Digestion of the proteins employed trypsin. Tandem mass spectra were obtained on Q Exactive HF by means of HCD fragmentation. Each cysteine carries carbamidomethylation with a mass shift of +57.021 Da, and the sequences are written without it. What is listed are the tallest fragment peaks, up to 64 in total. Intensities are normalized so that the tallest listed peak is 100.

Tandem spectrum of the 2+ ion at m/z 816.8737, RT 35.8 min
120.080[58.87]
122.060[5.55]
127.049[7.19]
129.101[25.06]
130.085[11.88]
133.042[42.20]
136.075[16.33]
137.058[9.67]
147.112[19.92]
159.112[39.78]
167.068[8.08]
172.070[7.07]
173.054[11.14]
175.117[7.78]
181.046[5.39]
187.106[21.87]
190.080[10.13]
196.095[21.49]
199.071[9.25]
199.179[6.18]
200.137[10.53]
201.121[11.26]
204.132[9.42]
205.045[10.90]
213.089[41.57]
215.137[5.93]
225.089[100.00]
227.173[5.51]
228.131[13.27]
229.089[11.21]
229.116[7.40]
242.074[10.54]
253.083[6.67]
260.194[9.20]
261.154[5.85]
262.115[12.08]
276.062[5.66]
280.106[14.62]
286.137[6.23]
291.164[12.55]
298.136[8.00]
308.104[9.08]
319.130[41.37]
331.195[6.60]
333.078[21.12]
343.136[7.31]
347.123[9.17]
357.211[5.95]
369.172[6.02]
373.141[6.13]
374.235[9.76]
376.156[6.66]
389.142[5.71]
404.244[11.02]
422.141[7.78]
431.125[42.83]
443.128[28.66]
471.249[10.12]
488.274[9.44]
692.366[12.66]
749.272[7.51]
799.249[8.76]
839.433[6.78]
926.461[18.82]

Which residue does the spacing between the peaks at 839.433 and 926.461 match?
For a gap of 87.028, the match is serine (S), with residue mass 87.032.

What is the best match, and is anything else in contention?
GDCFNISFGFNNLK
Certainty: 99%

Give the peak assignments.
* 147.112 = y1+
* 260.194 = y2+
* 374.235 = y3+
* 488.274 = y4+
* 692.366 = y6+
* 839.433 = y7+
* 926.461 = y8+
* 173.054 = b2+
* 333.078 = b3+
* 129.101 = y1-H2O+
* 130.085 = y1-NH3+
* 357.211 = y3-NH3+
* 471.249 = y4-NH3+
* 120.080 = immonium F
* 133.042 = immonium C(cam)

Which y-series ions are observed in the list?
y1, y2, y3, y4, y6, y7 and y8.

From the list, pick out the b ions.
b2 and b3.